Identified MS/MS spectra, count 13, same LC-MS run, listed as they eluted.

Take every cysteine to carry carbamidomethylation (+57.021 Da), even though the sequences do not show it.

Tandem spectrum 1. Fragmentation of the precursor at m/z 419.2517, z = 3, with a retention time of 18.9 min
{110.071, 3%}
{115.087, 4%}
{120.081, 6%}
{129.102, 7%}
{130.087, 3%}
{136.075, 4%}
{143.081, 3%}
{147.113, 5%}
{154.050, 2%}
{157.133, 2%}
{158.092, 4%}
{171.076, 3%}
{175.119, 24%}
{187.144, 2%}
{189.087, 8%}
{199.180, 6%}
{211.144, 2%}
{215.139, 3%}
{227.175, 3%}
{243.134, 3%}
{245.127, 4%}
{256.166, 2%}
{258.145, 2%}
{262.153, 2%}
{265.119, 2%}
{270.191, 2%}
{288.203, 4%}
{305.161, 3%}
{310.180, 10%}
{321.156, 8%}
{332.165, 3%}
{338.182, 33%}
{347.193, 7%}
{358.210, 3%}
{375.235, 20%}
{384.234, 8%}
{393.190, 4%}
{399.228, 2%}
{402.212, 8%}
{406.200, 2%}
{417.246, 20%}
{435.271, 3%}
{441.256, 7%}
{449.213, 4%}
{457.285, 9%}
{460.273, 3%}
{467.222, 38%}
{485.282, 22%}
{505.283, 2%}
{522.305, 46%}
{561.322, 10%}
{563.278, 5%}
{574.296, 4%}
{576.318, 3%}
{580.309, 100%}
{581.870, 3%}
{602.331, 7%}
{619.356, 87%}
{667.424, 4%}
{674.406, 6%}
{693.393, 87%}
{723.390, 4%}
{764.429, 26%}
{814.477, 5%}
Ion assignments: 147.113 = y1, 347.193 = y3, 460.273 = y4, 561.322 = y5, 674.406 = y6, 270.191 = b2, 384.234 = b3, 485.282 = b4, 129.102 = y1-18, 130.087 = y1-17, 258.145 = y2-18, 457.285 = a4
Plausible peptides:
1) RLNTPLTLAEK (confidence 90%)
Elemental formula: C55H98N16O17
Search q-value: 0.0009
Measured neutral mass: 1254.733 Da
Order taken from the database: R1-L2, A9-E10

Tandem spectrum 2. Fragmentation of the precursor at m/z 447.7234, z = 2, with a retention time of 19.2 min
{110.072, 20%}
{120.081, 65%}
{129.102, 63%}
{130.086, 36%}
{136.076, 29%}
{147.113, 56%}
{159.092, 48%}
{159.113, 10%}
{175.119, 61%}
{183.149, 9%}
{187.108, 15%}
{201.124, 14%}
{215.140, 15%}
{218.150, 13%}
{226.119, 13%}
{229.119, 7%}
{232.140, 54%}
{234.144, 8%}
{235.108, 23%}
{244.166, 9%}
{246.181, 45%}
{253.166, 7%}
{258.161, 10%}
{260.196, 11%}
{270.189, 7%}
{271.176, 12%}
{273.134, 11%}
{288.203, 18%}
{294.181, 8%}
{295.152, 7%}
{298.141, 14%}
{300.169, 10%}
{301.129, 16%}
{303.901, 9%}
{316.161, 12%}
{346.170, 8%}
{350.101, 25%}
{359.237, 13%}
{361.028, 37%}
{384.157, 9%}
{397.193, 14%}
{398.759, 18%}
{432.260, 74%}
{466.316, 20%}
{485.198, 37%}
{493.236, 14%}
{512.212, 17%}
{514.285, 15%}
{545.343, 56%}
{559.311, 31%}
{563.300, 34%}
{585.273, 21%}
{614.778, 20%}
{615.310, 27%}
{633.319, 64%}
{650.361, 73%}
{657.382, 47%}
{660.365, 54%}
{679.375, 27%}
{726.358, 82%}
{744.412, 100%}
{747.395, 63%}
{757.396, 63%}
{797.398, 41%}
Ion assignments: 147.113 = y1, 246.181 = y2, 432.260 = y3, 545.343 = y4, 660.365 = y5, 350.101 = b3, 129.102 = y1-18, 130.086 = y1-17, 159.092 = imm W
Plausible peptides:
1) M(+15.99)SDLWVK (confidence 99%)
Elemental formula: C40H63N9O12S
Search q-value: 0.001
Measured neutral mass: 893.432 Da
Order taken from the database: M1-S2

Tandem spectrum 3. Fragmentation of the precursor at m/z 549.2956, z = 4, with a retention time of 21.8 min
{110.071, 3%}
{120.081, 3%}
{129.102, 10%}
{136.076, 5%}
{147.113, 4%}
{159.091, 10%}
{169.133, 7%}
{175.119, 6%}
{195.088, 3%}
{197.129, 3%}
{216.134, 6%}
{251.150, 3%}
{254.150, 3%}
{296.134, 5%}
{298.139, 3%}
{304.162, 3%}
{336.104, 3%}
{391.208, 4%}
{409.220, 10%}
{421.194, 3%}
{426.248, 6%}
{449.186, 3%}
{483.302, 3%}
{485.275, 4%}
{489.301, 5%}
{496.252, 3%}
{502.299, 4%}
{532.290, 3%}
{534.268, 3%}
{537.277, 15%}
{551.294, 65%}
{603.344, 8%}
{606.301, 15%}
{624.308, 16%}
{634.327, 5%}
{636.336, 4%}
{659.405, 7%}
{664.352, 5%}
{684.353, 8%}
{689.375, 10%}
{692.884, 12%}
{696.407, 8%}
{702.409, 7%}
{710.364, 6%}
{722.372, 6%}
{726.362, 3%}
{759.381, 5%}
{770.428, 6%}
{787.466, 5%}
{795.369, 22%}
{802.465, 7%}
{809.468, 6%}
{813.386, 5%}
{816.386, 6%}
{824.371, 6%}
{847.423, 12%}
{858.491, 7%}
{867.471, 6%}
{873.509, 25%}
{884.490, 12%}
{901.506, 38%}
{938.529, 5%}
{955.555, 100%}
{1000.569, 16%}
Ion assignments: 147.113 = y1, 502.299 = y4, 603.344 = y5, 702.409 = y6, 858.491 = y8, 955.555 = y9, 692.884 = y13^2, 195.088 = b2, 296.134 = b3, 409.220 = b4, 537.277 = b5, 624.308 = b6, 129.102 = y1-18, 485.275 = y4-17, 938.529 = y9-17, 391.208 = b4-18, 606.301 = b6-18, 254.150 = int PGV, 110.071 = imm H, 159.091 = imm W
Plausible peptides:
1) HGTIQSWDVSKPGVVTNLQK (confidence 99%)
Elemental formula: C97H156N28O30
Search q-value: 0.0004
Measured neutral mass: 2193.153 Da
Order taken from the database: H1-G2, D8-K11, G13-V14, N17-Q19

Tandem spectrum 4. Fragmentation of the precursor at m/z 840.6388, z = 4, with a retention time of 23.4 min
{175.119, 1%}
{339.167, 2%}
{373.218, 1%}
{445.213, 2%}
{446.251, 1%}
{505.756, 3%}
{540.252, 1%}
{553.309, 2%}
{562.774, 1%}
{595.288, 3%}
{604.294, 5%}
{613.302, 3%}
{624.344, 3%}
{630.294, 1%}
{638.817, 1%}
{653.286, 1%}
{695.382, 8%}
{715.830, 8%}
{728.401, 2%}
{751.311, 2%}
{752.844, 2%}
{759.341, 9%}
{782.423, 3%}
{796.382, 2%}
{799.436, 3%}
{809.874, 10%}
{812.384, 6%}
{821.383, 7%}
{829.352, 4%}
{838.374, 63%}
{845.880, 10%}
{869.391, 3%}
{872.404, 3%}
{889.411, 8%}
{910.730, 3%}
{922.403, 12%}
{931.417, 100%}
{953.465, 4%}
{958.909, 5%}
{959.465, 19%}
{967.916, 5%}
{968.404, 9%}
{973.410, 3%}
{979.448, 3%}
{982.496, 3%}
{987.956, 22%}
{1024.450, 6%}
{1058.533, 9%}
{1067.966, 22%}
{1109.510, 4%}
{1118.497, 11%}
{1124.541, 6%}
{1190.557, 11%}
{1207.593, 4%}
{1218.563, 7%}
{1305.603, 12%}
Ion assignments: 175.119 = y1, 446.251 = y3, 889.411 = y7, 445.213 = y7^2, 715.830 = y12^2, 759.341 = y13^2, 809.874 = y14^2, 540.252 = y14^3, 838.374 = y15^2, 931.417 = y16^2, 987.956 = y17^2, 1067.966 = y18^2, 1118.497 = y19^2, 553.309 = b5, 624.344 = b6, 695.382 = b7, 782.423 = b8, 953.465 = b10, 505.756 = b11^2, 1124.541 = b12, 562.774 = b12^2, 613.302 = b13^2, 922.403 = y16-18^2, 979.448 = y17-17^2, 1109.510 = y19-18^2, 1207.593 = b13-18, 604.294 = b13-18^2
Plausible peptides:
1) ERPVAAASGNGNTCIWGTSPESIDQAEDRDR (confidence 99%)
Elemental formula: C136H215N45O53S
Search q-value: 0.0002
Measured neutral mass: 3358.526 Da
Order taken from the database: E1-A5, G9-N10, P20-D24, Q25-D28, R29-D30

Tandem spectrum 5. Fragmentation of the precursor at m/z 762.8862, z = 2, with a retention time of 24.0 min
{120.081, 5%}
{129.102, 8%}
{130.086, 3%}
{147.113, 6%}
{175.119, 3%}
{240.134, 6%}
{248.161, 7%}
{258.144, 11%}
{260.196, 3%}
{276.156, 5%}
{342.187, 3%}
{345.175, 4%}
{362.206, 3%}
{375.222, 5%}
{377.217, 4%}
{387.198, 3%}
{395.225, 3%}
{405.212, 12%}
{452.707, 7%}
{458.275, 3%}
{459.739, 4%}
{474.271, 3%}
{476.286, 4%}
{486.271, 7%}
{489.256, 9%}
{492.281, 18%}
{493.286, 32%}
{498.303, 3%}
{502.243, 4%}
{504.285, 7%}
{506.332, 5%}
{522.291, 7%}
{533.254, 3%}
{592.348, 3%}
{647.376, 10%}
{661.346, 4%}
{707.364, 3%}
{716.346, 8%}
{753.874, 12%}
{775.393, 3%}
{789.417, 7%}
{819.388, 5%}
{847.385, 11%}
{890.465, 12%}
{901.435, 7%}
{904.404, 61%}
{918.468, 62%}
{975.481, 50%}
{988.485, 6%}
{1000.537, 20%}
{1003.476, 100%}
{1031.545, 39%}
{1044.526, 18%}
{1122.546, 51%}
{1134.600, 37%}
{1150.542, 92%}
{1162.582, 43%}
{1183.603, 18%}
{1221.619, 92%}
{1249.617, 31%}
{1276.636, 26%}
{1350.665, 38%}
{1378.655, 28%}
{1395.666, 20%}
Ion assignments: 147.113 = y1, 276.156 = y2, 375.222 = y3, 522.291 = y4, 405.212 = y7^2, 342.187 = b3, 716.346 = b6, 847.385 = b7, 904.404 = b8, 452.707 = b8^2, 1003.476 = b9, 502.243 = b9^2, 1150.542 = b10, 1249.617 = b11, 1378.655 = b12, 129.102 = y1-18, 130.086 = y1-17, 258.144 = y2-18, 504.285 = y4-18, 661.346 = y6-17, 819.388 = a7, 975.481 = a9, 1122.546 = a10, 1221.619 = a11, 1350.665 = a12, 753.874 = precursor-18^2, 120.081 = imm F
Plausible peptides:
1) NARPNYMGVFVEK (confidence 99%)
Elemental formula: C68H105N19O19S
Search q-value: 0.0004
Measured neutral mass: 1523.758 Da
Order taken from the database: N1-R3, P4-Y6

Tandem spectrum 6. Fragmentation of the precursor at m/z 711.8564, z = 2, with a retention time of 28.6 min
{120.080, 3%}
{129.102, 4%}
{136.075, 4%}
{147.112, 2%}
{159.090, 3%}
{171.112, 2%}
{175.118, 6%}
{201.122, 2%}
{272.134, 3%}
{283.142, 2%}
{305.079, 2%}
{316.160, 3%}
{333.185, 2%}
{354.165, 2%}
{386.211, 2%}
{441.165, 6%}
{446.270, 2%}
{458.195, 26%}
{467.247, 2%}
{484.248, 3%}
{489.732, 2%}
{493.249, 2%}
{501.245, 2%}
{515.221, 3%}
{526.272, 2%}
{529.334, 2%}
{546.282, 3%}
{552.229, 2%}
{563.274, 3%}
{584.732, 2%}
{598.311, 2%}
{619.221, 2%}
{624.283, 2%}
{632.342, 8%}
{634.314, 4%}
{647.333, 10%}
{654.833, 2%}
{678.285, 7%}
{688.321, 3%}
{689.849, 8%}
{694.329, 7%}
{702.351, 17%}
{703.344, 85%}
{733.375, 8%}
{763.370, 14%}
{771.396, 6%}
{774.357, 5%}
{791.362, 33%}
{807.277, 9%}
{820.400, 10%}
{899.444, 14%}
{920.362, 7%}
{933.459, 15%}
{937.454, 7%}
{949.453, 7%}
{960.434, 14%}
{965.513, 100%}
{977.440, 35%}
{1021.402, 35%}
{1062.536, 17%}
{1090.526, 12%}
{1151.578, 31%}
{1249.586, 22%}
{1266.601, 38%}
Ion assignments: 175.118 = y1, 333.185 = y3, 446.270 = y4, 632.342 = y5, 965.513 = y8, 1151.578 = y10, 1266.601 = y11, 272.134 = b2, 458.195 = b4, 515.221 = b5, 678.285 = b6, 791.362 = b7, 977.440 = b8, 1090.526 = b9, 316.160 = y3-17, 1062.536 = y9-18, 1249.586 = y11-17, 441.165 = b4-17, 763.370 = a7, 703.344 = precursor-17^2, 136.075 = imm Y, 159.090 = imm W
Plausible peptides:
1) RDADGYIWITGR (confidence 99%)
Elemental formula: C63H95N19O19
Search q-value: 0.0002
Measured neutral mass: 1421.698 Da
Order taken from the database: A3-D4, T10-G11

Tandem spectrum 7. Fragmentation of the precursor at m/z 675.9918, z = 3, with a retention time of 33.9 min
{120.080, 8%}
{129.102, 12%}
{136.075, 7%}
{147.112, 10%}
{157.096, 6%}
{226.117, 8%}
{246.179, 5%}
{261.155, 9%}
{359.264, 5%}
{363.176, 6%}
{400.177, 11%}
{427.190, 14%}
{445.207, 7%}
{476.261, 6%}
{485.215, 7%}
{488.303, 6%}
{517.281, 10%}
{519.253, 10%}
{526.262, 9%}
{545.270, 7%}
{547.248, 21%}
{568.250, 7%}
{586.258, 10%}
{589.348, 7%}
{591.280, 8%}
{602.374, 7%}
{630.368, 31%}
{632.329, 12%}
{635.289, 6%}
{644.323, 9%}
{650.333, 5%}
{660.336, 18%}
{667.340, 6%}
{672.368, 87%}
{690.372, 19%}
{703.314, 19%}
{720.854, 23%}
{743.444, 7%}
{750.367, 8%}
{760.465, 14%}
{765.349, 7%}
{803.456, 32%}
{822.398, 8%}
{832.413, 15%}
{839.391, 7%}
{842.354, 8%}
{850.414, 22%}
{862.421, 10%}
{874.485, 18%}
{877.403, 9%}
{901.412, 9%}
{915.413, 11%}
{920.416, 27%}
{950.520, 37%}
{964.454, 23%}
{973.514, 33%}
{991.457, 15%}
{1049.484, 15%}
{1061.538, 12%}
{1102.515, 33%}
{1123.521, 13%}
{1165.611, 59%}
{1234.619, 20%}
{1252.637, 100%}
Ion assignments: 147.112 = y1, 261.155 = y2, 850.414 = y7, 1102.515 = y9, 720.854 = y12^2, 586.258 = b7, 1061.538 = b11, 129.102 = y1-18, 632.329 = y5-18, 832.413 = y7-18, 877.403 = y16-17^2, 568.250 = b7-18, 120.080 = imm F
Plausible peptides:
1) TPGAMGAPIQHDAEEFLNK (confidence 90%)
Elemental formula: C88H136N24O29S
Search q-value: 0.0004
Measured neutral mass: 2024.954 Da
Order taken from the database: T1-A7, P8-Q10, A13-L17

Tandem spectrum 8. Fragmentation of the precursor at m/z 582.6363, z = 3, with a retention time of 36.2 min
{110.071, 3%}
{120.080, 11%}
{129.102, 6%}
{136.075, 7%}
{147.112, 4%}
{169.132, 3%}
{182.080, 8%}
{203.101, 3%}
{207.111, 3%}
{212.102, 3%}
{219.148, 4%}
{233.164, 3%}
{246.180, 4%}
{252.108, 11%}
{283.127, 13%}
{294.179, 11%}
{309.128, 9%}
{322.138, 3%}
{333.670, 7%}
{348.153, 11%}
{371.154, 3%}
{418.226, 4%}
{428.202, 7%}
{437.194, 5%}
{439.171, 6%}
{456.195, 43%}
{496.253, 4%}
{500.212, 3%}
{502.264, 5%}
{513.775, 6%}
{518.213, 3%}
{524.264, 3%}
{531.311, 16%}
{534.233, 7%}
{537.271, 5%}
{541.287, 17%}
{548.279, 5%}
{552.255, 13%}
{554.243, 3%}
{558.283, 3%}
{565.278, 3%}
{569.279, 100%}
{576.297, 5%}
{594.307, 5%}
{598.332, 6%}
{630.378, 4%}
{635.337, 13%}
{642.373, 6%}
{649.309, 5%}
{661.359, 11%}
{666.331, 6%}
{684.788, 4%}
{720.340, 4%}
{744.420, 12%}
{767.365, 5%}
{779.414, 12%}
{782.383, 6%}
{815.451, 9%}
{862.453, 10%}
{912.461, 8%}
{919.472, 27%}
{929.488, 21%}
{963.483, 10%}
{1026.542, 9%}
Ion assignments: 147.112 = y1, 246.180 = y2, 418.226 = y4, 531.311 = y5, 630.378 = y6, 744.420 = y7, 815.451 = y8, 929.488 = y9, 1026.542 = y10, 513.775 = y10^2, 649.309 = b6, 720.340 = b7, 129.102 = y1-18, 912.461 = y9-17, 371.154 = b4-18, 518.213 = b5-18, 120.080 = imm F
Plausible peptides:
1) AESTFIAPNANVLGDVK (confidence 99%)
Elemental formula: C77H124N20O26
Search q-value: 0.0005
Measured neutral mass: 1744.887 Da
Order taken from the database: A1-I6, G14-D15

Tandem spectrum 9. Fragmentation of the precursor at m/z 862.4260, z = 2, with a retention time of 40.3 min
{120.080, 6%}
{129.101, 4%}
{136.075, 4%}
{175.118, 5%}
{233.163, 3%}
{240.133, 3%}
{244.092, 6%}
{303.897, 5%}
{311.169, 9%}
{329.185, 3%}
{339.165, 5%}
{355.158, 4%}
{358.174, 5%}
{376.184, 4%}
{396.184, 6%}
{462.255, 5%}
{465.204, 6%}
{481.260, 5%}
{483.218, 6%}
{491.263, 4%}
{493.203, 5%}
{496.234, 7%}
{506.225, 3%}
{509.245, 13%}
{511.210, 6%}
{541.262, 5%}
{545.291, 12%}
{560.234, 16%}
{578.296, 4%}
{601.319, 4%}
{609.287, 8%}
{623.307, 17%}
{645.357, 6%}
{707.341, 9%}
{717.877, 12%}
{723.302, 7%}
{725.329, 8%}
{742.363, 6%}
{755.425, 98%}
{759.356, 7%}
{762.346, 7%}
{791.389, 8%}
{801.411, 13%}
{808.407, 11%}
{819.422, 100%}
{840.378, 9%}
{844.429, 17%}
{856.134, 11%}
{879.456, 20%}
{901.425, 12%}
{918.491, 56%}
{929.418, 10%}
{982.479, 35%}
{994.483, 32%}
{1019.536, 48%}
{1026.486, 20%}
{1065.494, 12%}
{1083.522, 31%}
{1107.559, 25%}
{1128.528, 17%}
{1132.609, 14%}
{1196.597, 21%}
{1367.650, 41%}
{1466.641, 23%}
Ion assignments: 462.255 = y4, 609.287 = y5, 819.422 = y7, 982.479 = y8, 1083.522 = y9, 1196.597 = y10, 1367.650 = y12, 244.092 = b3, 742.363 = b8, 129.101 = y1-18, 545.291 = y5-64, 755.425 = y7-64, 801.411 = y7-18, 918.491 = y8-64, 1019.536 = y9-64, 1132.609 = y10-64, 339.165 = b4-18, 396.184 = b5-18, 511.210 = b6-17, 623.307 = b7-18, 725.329 = b8-17, 358.174 = int PLM(+15.99), 560.234 = int PLM(+15.99)SD, 136.075 = imm Y
Plausible peptides:
1) EGGLGNLTYPLM(+15.99)SDLK (confidence 90%)
Elemental formula: C75H122N18O26S
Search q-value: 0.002
Measured neutral mass: 1722.837 Da
Order taken from the database: E1-G3, G5-N6, P10-L11, S13-K16

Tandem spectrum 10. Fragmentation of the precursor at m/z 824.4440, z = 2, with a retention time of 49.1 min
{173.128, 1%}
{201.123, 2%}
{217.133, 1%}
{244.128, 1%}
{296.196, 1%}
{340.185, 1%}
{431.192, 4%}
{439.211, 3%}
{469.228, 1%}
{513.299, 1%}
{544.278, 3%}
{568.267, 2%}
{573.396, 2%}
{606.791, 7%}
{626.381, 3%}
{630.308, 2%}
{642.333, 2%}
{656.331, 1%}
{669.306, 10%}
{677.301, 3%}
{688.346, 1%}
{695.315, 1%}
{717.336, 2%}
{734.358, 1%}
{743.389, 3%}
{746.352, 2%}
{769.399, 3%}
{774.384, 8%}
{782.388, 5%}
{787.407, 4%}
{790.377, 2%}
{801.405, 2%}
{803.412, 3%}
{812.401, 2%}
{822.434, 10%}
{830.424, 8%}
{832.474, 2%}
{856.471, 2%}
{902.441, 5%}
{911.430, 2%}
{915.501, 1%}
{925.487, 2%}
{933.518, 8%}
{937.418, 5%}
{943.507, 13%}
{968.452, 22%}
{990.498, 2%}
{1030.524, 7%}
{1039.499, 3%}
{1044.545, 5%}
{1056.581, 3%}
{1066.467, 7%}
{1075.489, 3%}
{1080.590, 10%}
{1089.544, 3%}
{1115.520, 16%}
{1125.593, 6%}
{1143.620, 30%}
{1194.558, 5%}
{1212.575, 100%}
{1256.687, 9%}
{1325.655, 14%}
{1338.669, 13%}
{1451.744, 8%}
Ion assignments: 573.396 = y5, 832.474 = y8, 933.518 = y9, 1080.590 = y10, 1338.669 = y12, 1451.744 = y13, 1075.489 = b10, 915.501 = y9-18
Plausible peptides:
1) VPLEEFTSGDLSILK (confidence 90%)
Elemental formula: C75H122N16O25
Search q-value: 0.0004
Measured neutral mass: 1646.873 Da
Order taken from the database: V1-P2, S8-D10, L11-K15

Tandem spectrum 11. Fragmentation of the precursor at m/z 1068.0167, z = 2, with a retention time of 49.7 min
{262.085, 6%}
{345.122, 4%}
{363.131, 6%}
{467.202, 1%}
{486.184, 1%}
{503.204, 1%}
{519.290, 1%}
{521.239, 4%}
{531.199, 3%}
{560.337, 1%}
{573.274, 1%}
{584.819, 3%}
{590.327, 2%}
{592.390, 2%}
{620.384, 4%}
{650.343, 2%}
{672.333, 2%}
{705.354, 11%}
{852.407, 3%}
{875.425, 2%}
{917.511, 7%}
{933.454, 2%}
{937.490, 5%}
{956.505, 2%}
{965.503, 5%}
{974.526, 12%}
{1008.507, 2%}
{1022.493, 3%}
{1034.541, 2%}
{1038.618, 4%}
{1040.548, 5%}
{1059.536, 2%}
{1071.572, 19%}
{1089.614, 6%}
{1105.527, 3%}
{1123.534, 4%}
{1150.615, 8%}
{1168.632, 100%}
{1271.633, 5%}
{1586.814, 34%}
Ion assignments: 650.343 = y6, 917.511 = y9, 974.526 = y10, 1071.572 = y11, 1168.632 = y12, 584.819 = y12^2, 1586.814 = y16, 262.085 = b2, 363.131 = b3, 1150.615 = y12-18, 345.122 = b3-18, 531.199 = b4-18, 519.290 = int PPGPGI
Plausible peptides:
1) M(+15.99)NTWPYGTPPGPGIADFIGK (confidence 90%)
Elemental formula: C99H143N23O28S
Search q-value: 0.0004
Measured neutral mass: 2134.019 Da
Order taken from the database: M1-N2, P5-T8, P12-I14, A15-K20

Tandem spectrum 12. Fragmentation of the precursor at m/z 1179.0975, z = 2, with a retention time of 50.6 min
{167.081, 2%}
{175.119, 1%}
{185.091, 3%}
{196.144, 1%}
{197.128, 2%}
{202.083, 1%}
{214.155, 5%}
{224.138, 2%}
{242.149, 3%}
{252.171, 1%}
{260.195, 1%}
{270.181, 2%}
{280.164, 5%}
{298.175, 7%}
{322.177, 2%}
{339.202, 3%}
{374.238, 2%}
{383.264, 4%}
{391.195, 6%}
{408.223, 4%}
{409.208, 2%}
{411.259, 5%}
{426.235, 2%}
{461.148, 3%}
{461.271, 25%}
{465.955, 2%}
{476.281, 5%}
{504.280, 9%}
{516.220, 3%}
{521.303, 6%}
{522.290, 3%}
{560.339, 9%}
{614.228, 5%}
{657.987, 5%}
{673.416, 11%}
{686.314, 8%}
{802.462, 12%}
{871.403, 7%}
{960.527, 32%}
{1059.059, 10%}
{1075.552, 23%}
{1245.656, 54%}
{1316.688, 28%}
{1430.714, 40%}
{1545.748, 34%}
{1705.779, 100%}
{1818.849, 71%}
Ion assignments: 260.195 = y2, 374.238 = y3, 461.271 = y4, 560.339 = y5, 673.416 = y6, 802.462 = y7, 960.527 = y9, 1075.552 = y10, 1245.656 = y12, 1316.688 = y13, 1430.714 = y14, 1545.748 = y15, 1705.779 = y16, 1818.849 = y17, 242.149 = b2, 339.202 = b3, 426.235 = b4, 224.138 = b2-18, 322.177 = b3-17, 408.223 = b4-18, 409.208 = b4-17, 521.303 = b5-18, 522.290 = b5-17, 214.155 = a2, 167.081 = int PS-18, 185.091 = int PS, 202.083 = int SN, 280.164 = int LPS-18, 298.175 = int LPS, 411.259 = int LPSI, 686.314 = int PSIICD
Plausible peptides:
1) QLPSIICDNAGLDSAELVSNLK (confidence 99%)
Elemental formula: C100H169N27O36S
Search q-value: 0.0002
Measured neutral mass: 2356.180 Da
Order taken from the database: Q1-L2, G11-L12, S14-A15, L21-K22

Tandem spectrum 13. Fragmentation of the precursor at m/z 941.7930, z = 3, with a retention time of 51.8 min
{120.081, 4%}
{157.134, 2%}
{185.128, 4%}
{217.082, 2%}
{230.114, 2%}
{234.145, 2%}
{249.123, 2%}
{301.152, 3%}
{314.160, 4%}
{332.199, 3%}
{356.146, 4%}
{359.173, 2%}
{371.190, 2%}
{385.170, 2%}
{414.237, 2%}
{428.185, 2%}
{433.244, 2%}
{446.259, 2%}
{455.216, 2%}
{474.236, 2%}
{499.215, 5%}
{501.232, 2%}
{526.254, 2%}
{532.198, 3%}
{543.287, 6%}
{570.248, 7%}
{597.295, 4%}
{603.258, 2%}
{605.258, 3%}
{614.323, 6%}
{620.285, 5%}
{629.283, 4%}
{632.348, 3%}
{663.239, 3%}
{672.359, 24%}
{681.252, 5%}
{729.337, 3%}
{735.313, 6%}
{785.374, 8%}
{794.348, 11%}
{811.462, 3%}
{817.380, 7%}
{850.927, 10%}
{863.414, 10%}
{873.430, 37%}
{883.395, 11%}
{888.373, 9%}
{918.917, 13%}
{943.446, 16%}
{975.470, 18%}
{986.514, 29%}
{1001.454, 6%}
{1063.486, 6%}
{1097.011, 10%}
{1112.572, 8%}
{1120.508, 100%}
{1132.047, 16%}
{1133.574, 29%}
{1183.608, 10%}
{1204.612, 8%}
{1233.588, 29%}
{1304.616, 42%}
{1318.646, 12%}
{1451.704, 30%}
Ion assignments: 234.145 = y2, 620.285 = y5, 735.313 = y6, 863.414 = y7, 1063.486 = y9, 1120.508 = y10, 1233.588 = y11, 1304.616 = y12, 883.395 = y16^2, 918.917 = y17^2, 975.470 = y18^2, 1132.047 = y21^2, 185.128 = b2, 332.199 = b3, 433.244 = b4, 632.348 = b6, 603.258 = y5-17, 817.380 = y15-17^2, 543.287 = b5-18, 614.323 = b6-18, 157.134 = a2, 230.114 = int TQ, 249.123 = int FT, 301.152 = int TQA, 371.190 = int IGAE, 414.237 = int TQAL, 501.232 = int EKDQ, 120.081 = imm F
Plausible peptides:
1) ALFTQALELADQAM(+15.99)AIGAEKDQEESK (confidence 99%)
Elemental formula: C120H195N31O45S
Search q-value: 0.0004
Measured neutral mass: 2822.357 Da
Order taken from the database: A1-L2, L7-E8, D11-M14, A18-E19, Q22-E24, S25-K26
Likely interfering peptide: SEFEGMLEQAPSEANAFLSNPEEVAK, 3+, precursor 942.10. Ions: 217.082 = b2, 446.259 = y4, 672.359 = y6, 681.252 = b6, 873.430 = y8, 986.514 = y9, 1133.574 = y10, 1204.612 = y11

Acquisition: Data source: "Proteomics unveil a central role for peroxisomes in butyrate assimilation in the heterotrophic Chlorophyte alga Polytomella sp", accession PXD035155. Source species: Polytomella sp. SAG 198.80. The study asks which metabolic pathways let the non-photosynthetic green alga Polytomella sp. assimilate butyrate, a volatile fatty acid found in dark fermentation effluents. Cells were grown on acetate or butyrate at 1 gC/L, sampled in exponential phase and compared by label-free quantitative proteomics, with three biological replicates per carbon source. Sample conditions: strain: SAG 198.80; material: cells; medium: HAP medium with acetate (1 gC/L); time: exponential growth phase. Digested with trypsin. Tandem mass spectra were obtained on Q Exactive HF.